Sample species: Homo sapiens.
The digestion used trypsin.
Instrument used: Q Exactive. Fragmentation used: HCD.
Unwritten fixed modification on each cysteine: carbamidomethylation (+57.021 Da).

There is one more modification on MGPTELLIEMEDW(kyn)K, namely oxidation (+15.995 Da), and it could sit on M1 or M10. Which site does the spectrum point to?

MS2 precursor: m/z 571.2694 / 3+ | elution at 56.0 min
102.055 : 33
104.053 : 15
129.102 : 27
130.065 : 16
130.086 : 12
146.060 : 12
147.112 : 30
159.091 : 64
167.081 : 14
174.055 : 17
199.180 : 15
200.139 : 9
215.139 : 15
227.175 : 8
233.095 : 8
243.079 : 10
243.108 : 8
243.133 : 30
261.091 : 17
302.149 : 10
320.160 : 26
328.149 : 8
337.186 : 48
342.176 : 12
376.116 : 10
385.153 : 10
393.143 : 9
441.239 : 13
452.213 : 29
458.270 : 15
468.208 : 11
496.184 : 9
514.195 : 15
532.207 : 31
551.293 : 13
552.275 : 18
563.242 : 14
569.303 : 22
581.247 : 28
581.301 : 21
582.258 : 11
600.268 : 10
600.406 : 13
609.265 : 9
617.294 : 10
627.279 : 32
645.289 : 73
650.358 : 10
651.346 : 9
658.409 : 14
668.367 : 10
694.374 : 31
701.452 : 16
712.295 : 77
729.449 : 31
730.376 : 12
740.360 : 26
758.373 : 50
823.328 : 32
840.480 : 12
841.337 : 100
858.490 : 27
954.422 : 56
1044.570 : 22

When tested against b6 at 645.289, y5 at 712.295 and y6 at 841.337, the placement at M1 holds and the placement at M10 does not. Modification site M1, peptide M(ox)GPTELLIEMEDW(kyn)K.

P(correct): 0.85
Annotation:
102.055	Imm-E
104.053	Imm-M
129.102	y1-H2O
130.086	y1-NH3
147.112	y1
159.091	Imm-W
199.180	int LL-CO
215.139	int EL-CO
227.175	int LL
233.095	int EM-CO
243.079	int EM-H2O
243.133	int EL
261.091	int EM
320.160	y2-NH3
328.149	int PTE
337.186	y2
376.116	int MED
385.153	b4-H2O
452.213	y3
468.208	b5-CH4SO
514.195	b5-H2O
532.207	b5
563.242	y4-H2O
617.294	a6
627.279	b6-H2O
645.289	b6
694.374	b7-CH4SO
712.295	y5
730.376	a7
740.360	b7-H2O
758.373	b7
823.328	y6-H2O
841.337	y6
954.422	y7